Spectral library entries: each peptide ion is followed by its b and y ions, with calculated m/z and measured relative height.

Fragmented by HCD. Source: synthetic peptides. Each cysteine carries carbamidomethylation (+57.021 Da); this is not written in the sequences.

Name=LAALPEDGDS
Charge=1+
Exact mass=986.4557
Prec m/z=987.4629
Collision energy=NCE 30
- 185.128|16% <b2>
- 221.077|1% <y2>
- 256.166|42% <b3>
- 369.250|4% <b4>
- 393.125|5% <y4>
- 522.168|3% <y5>
- 619.221|100% <y6>
- 732.305|9% <y7>

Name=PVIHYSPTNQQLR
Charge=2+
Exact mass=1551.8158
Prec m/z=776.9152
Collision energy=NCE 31
- 175.119|18% <y1>
- 197.128|41% <b2>
- 310.213|15% <b3>
- 447.271|31% <b4>
- 610.335|20% <b5>
- 622.313|81% <y10++>
- 678.855|26% <y11++>
- 697.367|8% <b6>
- 856.464|56% <y7>
- 943.496|100% <y8>
- 1106.559|88% <y9>
- 1243.618|43% <y10>
- 1356.702|8% <y11>

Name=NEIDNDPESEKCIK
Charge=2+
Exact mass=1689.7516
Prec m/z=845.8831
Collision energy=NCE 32
- 147.113|9% <y1>
- 244.093|79% <b2>
- 357.177|29% <b3>
- 420.228|16% <y3>
- 472.204|6% <b4>
- 495.750|14% <y8++>
- 548.323|10% <y4>
- 610.285|6% <y10++>
- 667.798|6% <y11++>
- 677.365|5% <y5>
- 701.274|6% <b6>
- 724.340|16% <y12++>
- 764.397|14% <y6>
- 990.492|100% <y8>
- 1105.519|14% <y9>
- 1219.562|15% <y10>
- 1334.589|31% <y11>
- 1447.673|11% <y12>